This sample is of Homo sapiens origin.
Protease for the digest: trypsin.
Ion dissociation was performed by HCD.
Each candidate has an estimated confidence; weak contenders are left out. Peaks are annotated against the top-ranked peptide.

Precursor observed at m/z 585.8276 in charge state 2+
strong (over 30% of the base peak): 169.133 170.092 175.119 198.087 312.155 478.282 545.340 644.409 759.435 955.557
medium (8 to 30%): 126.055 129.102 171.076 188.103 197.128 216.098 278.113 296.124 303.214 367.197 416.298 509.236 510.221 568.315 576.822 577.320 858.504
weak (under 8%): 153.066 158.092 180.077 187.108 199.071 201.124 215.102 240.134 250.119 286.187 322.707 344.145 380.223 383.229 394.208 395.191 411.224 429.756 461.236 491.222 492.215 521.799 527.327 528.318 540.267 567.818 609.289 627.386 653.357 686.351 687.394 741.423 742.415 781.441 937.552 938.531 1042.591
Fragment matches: 175.119 -> y1 +R, 303.214 -> y2 +K, 416.298 -> y3 +L, 545.340 -> y4 +E, 644.409 -> y5 +V, 322.707 -> y5 2+, 759.435 -> y6 +D, 380.223 -> y6 2+, 858.504 -> y7 +V, 429.756 -> y7 2+, 955.557 -> y8 +P, 478.282 -> y8 2+, 1042.591 -> y9 +S, 521.799 -> y9 2+, 216.098 -> b2 +QS, 158.092 -> y1-NH3, 286.187 -> y2-NH3, 527.327 -> y4-H2O, 528.318 -> y4-NH3, 627.386 -> y5-NH3, 741.423 -> y6-H2O, 742.415 -> y6-NH3, 937.552 -> y8-H2O, 938.531 -> y8-NH3, 198.087 -> b2-H2O, 199.071 -> b2-NH3, 296.124 -> b3-NH3, 394.208 -> b4-H2O, 395.191 -> b4-NH3, 509.236 -> b5-H2O, 510.221 -> b5-NH3, 609.289 -> b6-NH3, 188.103 -> a2, 576.822 -> p-H2O 2+, 577.320 -> p-NH3 2+, 169.133 -> PV-CO internal, 187.108 -> VD-CO internal, 197.128 -> PV internal, 215.102 -> VD internal, 312.155 -> PVD internal, 344.145 -> DVE internal, 411.224 -> PVDV internal, 540.267 -> PVDVE internal
Peptide: QSPVDVELKR
Match probability: 99%
Modified residues: none
Elemental formula: C50H87N15O17
Mass error: +0.2 ppm
Share of listed intensity explained: 84%
Measured neutral mass: 1169.641 Da